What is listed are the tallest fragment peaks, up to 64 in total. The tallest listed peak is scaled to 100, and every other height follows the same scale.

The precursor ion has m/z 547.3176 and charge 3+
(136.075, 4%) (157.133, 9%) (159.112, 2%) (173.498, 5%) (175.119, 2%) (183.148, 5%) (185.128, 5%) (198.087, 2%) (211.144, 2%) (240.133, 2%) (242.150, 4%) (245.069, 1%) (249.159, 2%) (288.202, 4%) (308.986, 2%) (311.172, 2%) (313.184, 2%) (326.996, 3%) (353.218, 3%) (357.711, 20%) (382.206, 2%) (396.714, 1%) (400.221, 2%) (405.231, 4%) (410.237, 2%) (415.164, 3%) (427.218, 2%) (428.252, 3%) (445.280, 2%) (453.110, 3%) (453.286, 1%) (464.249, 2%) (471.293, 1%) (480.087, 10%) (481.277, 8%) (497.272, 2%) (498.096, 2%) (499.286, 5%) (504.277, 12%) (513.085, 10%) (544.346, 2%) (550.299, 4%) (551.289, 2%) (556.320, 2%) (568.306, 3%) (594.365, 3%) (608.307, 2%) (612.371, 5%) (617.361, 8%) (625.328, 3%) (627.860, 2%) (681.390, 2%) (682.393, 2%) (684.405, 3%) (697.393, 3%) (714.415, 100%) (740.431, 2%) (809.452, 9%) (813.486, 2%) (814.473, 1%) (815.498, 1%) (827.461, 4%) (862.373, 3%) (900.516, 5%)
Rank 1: ALQSVLQSVPLSELR
Assignment confidence: 99%
Mods: none
Error: +0.3 ppm
Intensity explained: 69%
Bond coverage: 12 of 14
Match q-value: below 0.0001
Order not fixed by the main ion series: A1-L2, S12-E13
Peak assignments:
a2	157.133
y1	175.119
int. PL-CO	183.148
b2	185.128
int. PL	211.144
int. LQ	242.150
y2	288.202
b3	313.184
y6^2+	357.711
b4-H2O	382.206
b4	400.221
int. PLSE	427.218
int. LQSV	428.252
a5	471.293
b5-H2O	481.277
b5	499.286
y4	504.277
b6-H2O	594.365
b6	612.371
y5	617.361
y6-NH3	697.393
y6	714.415
b7	740.431
b8-H2O	809.452
y7	813.486
b8	827.461
y8	900.516

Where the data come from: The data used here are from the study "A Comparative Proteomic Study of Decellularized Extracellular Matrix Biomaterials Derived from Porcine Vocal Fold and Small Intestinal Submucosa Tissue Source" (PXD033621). The material is from Sus scrofa. The sample: material: vocal fold; treatment: decellularized. The proteins were cleaved with trypsin. Acquisition was done on Orbitrap Fusion.